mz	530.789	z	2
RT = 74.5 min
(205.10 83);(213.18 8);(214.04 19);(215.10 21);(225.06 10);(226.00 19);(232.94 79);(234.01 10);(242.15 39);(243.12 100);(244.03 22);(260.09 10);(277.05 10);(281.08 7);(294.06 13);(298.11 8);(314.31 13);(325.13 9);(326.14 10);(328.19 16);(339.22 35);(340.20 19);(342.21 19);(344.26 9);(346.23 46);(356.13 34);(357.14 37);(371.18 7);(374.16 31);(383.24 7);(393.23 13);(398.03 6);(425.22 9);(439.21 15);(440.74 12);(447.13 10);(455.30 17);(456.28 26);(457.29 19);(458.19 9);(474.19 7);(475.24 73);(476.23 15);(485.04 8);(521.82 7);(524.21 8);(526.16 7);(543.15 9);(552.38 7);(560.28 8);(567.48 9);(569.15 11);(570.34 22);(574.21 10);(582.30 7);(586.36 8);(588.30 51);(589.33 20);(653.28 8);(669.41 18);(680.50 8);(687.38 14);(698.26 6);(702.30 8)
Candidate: TMLEIVNQL
Certainty: secure
Modified residues: none; Matched intensity: 46%; Bonds covered: 6 of 8; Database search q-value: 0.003; Protein: 26S proteasome regulatory subunit 7 homolog A (RPT1A, Q9SSB5); Residues: 291-299; Organism: Arabidopsis thaliana; Order taken from the database: T1-M2, Q8-L9
Ions assigned:
mz,ion
205.10,a2
215.10,b2-H2O
232.94,b2
242.15,y2-H2O
260.09,y2
328.19,b3-H2O
346.23,b3
356.13,y3-H2O
374.16,y3
456.28,y4-NH3
475.24,b4
476.23,b4 M+1
521.82,precursor-H2O++
586.36,y5
588.30,b5
589.33,b5 M+1
687.38,b6

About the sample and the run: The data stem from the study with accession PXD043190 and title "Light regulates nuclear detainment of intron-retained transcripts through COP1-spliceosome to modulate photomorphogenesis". In terms of species, the sample is from Arabidopsis thaliana. Sample conditions: genotype: DCS5 overexpression (YFP tag); treatment: immunoprecipitation bait DCS5 (YFP tag). The protease used was trypsin. Setup: Orbitrap Fusion, HCD. MS2 resolution: low (0.5 m/z tolerance).